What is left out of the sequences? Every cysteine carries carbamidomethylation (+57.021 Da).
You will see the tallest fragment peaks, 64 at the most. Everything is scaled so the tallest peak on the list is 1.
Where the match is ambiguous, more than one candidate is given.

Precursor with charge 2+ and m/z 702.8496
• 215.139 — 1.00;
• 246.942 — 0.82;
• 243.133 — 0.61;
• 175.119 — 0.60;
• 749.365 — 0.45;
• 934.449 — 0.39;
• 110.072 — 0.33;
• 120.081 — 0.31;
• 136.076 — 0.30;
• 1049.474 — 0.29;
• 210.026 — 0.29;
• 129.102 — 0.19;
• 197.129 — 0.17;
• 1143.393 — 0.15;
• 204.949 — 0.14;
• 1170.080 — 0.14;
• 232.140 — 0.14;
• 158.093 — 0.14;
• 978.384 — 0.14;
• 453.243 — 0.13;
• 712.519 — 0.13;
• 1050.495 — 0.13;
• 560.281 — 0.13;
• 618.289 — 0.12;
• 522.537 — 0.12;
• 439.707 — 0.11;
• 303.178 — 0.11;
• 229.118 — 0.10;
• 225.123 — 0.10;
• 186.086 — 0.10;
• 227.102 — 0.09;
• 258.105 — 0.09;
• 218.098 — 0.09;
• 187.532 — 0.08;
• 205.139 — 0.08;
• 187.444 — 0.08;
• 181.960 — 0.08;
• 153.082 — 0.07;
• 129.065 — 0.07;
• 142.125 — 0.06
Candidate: ELLDGQGNQFQR [99%]
Share of listed intensity explained: 48% | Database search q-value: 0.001 | Protein: Alpha-mannosidase (Synpcc7942_1703, Q31MI6) | Position in protein: 714-725 | Taxon: Synechococcus elongatus | Measured neutral mass: 1403.685 Da | Stretches of unproven order: E1-L2, G5-Q6, G7-F10
Peak annotations: imm F (120.081) | y1-NH3+ (158.093) | y1+ (175.119) | int GQ (186.086) | a2+ (215.139) | b2-H2O+ (225.123) | int LD (229.118) | b2+ (243.133) | y2+ (303.178) | y6+ (749.365) | y8+ (934.449) | y9+ (1049.474)

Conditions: The sample was obtained from Synechococcus elongatus PCC 7942 = FACHB-805. Experimental condition: strain: PCC 7942; material: cells; genotype: sucrose export strain (CscB-SPS); extract: streptavidin-enriched biotinylated proteins; comparison: RpaA-APEX2 bait versus parent strain without fusion. Enzyme used for proteolysis: trypsin. Which instrument? Q Exactive. Where isotope peaks gave a fragment's charge, it was converted to its singly charged m/z.